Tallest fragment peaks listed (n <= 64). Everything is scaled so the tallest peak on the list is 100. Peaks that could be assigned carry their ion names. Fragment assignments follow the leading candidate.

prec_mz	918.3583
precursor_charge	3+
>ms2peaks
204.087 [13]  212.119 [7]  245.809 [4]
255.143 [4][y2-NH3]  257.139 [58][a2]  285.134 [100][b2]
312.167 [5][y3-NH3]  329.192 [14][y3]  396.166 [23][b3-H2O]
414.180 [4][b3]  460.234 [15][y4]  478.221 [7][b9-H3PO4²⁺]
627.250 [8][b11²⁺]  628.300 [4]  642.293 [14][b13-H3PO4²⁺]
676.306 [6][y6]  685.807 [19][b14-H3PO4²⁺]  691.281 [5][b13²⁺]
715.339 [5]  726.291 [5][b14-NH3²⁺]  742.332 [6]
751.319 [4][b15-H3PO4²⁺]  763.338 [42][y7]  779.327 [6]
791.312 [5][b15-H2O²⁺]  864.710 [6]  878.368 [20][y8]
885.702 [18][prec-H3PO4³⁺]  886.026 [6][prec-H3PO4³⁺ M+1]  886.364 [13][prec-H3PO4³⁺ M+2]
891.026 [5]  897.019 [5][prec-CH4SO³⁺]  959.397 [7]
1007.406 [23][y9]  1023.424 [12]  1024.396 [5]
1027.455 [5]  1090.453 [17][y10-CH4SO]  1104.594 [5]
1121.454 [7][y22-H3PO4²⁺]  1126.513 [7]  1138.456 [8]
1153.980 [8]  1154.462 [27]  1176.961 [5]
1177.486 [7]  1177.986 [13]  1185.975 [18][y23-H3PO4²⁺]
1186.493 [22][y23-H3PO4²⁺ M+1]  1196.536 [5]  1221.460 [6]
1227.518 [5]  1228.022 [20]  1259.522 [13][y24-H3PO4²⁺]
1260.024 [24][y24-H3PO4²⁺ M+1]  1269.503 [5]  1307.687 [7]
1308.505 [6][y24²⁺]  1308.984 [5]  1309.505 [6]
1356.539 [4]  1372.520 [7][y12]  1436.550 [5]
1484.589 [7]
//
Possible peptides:
1. HFESTGRAS[Phospho]AEGASMM[Oxidation]EDSSEMGPR (50%)
2. HFES[Phospho]TGRASAEGASMM[Oxidation]EDSSEMGPR (30%)
3. HFEST[Phospho]GRASAEGASMM[Oxidation]EDSSEMGPR (10%)
4. HFESTGRAS[Phospho]AEGASM[Oxidation]MEDSSEMGPR (5%)
Observed mass: 2752.053 Da

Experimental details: This sample is of Xenopus tropicalis origin. Experimental condition: material: whole embryo lysate, soluble fraction; genotype: mink1 crispant; treatment: Cas9 with mink1 sgRNA injection; time: stage 12. Spectrometer: LTQ Orbitrap Elite.